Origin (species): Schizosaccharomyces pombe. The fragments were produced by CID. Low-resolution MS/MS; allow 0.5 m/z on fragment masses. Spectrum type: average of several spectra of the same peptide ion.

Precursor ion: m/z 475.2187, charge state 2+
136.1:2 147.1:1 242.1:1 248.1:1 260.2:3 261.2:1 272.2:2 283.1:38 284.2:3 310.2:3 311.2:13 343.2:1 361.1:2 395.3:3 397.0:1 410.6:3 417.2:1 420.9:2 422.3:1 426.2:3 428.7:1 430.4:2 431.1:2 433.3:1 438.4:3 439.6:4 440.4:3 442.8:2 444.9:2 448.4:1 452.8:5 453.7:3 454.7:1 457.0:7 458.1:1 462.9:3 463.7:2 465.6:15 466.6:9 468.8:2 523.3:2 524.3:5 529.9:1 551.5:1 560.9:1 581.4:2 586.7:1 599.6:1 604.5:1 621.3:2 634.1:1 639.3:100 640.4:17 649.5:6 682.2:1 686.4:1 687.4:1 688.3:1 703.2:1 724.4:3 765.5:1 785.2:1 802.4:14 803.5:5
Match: FYDEFTK
Conf.: high, 99%
Modified residues: none | Molecular formula: C46H60N8O14 | Calculated mass: 948.4229 Da | Intensity explained: 59% | Bonds covered: 4 of 6 | Protein match: Peroxisomal membrane protein PEX16 (pex16, O94516) | Organism: Schizosaccharomyces pombe
Interpreted peaks:
ion	m/z
y3	395.3
y4	524.3
y5	639.3
y6	802.4
b2	311.2
b3	426.2
a2	283.1
y5 M+1	640.4